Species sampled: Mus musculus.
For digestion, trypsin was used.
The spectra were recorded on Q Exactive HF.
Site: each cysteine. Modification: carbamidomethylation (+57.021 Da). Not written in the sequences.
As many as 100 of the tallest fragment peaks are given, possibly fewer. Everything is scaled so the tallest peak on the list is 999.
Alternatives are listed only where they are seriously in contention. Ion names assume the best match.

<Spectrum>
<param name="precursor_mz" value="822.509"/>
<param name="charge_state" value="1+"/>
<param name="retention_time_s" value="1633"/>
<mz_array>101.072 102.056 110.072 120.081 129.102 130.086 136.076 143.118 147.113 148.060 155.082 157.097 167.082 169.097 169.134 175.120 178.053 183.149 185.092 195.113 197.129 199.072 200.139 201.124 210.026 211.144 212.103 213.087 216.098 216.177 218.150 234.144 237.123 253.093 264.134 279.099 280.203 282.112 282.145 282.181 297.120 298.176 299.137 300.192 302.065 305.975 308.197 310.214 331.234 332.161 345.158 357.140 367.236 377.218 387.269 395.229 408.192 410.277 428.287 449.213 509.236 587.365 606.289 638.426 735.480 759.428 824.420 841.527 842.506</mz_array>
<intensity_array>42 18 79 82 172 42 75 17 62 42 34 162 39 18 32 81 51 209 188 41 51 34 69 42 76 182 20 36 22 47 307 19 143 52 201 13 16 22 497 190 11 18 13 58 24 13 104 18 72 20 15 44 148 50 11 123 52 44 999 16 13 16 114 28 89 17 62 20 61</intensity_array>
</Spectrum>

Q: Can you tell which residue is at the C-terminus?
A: Lysine (K).

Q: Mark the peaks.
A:
129.102  y1-H2O+
147.113  y1+
157.097  a2+
183.149  internal-PI-CO
185.092  b2+
195.113  internal-PP
200.139  y2-H2O+
211.144  internal-PI
218.150  y2+
282.145  b3+
282.181  internal-PLA
308.197  internal-PPI
331.234  y3+
367.236  a4+
377.218  b4-H2O+
395.229  b4+
410.277  y4-H2O+
428.287  y4+
638.426  y6+
735.480  y7+

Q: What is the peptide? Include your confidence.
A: {"SPPIPLAK": 0.99}

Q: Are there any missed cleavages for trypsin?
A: Missed cleavages: none.

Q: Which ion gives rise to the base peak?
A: At m/z 428.287: y4+, corresponding to the last 4 residues (PLAK), charge 1+.

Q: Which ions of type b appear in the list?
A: b2, b3 and b4.